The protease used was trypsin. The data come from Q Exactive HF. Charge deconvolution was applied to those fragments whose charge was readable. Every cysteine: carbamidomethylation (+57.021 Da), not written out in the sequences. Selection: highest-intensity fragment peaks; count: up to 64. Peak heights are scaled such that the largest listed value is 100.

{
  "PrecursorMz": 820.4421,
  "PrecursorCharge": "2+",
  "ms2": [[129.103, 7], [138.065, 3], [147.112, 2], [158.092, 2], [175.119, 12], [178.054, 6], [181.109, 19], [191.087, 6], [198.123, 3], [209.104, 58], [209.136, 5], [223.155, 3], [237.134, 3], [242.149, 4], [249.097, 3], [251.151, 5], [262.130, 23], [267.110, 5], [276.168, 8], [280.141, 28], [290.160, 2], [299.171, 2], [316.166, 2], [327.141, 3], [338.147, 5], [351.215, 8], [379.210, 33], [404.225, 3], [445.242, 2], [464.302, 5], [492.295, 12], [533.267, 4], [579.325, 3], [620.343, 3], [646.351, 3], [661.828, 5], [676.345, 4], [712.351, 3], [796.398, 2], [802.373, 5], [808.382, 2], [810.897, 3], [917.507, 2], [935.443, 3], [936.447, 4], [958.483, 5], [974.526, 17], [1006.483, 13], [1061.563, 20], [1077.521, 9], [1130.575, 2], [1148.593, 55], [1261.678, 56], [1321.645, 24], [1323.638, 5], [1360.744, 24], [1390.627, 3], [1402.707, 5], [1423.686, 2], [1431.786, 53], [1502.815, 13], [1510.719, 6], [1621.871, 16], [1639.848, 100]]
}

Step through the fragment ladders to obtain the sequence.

With m/z 820.4421 and charge 2+, the precursor has a neutral mass of 1638.870 Da.

y series, reading in from the C-terminus, initial value water plus a proton (19.018):
y1 175.119: +156.101 = R
y2 276.168: +101.049 = T
y4 533.267: +257.099 = a gap (could be A + W, or C(+57.02) + P, or E + Q, in either order)
y5 646.351: +113.084 = L/I
y? 917.507: +271.156 = an unassigned stretch
y? 974.526: +57.019 = G
y? 1061.563: +87.037 = S
y? 1148.593: +87.030 = S
y? 1261.678: +113.085 = L/I
y? 1360.744: +99.066 = V
y? 1431.786: +71.042 = A
y? 1502.815: +71.029 = A
Whole peptide (MH+) minus the last y ion: 137.06 = H

b ions read from the N-terminal end; the starting point is a proton (1.007):
b2 209.104: +208.097 = a gap (could be A + H, in either order)
b3 280.141: +71.037 = A
b4 379.210: +99.069 = V
b5 492.295: +113.085 = L/I
b6 579.325: +87.030 = S

Sequence with mass gaps: HAAVLSSG{271.156}L{257.099}TR. L stands for leucine or isoleucine, which have the same mass.

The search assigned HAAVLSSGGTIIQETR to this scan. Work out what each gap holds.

271.156: GTI, 271.153 by calculation
257.099: QE, 257.101 by calculation
Whole peptide: calculated 1638.869 Da, measured 1638.870.

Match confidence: very strong
Interpreted peaks: 175.119 (y1 +R); 276.168 (y2 +T); 533.267 (y4 +QE); 646.351 (y5 +I); 917.507 (y8 +GTI); 974.526 (y9 +G); 1061.563 (y10 +S); 1148.593 (y11 +S); 1261.678 (y12 +L); 1360.744 (y13 +V); 1431.786 (y14 +A); 1502.815 (y15 +A); 209.104 (b2 +HA); 280.141 (b3 +A); 379.210 (b4 +V); 492.295 (b5 +L); 579.325 (b6 +S); 158.092 (y1-NH3); 1130.575 (y11-H2O); 262.130 (b3-H2O); 181.109 (a2); 351.215 (a4); 464.302 (a5); 242.149 (IQ internal)